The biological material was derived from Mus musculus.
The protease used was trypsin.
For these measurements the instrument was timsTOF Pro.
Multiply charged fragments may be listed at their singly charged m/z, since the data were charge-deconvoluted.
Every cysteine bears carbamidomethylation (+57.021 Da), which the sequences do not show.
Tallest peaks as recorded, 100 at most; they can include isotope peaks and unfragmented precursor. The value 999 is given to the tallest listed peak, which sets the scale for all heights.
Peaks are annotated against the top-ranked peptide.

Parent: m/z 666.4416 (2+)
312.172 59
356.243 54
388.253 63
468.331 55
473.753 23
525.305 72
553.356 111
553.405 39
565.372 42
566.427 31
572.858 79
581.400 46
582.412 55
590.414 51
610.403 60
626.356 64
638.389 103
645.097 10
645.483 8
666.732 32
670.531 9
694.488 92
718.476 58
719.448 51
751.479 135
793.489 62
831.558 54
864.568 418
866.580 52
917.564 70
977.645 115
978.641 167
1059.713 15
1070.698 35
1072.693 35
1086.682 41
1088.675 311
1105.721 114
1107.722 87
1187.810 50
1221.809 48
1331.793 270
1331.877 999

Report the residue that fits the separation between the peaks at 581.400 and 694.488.
Here the gap is 113.088, a match for leucine or isoleucine (L/I) with its residue mass of 113.084.

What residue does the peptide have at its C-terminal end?
Lysine (K).

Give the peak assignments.
- p, 1331.88
- y7, 864.57
- y9-NH3, 1088.68
- y6, 751.48
- y8, 977.65
- y9, 1105.72
- y9^2, 553.36
- y5, 638.39
- b6, 694.49
- y4, 525.31
- y3, 388.25
- b5, 581.40
- a5, 553.41

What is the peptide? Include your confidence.
LIQLLLLHLQK 99%

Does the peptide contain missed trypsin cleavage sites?
There are none.

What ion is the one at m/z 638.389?
The identity of the m/z 638.389 peak is y5: the last 5 residues (LHLQK), charge 1+.